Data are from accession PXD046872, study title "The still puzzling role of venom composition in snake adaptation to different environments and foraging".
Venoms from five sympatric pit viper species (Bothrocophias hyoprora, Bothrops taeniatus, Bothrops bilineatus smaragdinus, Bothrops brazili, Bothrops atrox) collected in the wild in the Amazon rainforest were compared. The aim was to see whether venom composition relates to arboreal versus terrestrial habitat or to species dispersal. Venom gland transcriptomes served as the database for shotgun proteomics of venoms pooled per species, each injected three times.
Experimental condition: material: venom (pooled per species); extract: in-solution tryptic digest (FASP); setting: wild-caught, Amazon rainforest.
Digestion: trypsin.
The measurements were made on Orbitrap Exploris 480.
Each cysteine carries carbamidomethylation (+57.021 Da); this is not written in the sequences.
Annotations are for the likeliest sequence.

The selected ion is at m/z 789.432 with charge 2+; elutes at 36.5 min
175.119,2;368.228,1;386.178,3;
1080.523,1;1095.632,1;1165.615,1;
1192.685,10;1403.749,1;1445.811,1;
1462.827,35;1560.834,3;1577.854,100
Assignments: 175.119 y1; 1095.632 y9; 1192.685 y10; 1462.827 y12; 386.178 b3; 1080.523 b9; 1403.749 b12; 368.228 y3-NH3; 1445.811 y12-NH3; 1577.854 prec
Likeliest peptide: DNRPPCILNIPLR, probability 0.90
Modified residues: only the fixed ones | Calculated monoisotopic mass: 1576.8508 Da | Explained intensity: 97% | Peptide ends: one end was not made by the enzyme | Stretches of unproven order: N2-R3, P5-N9, I10-L12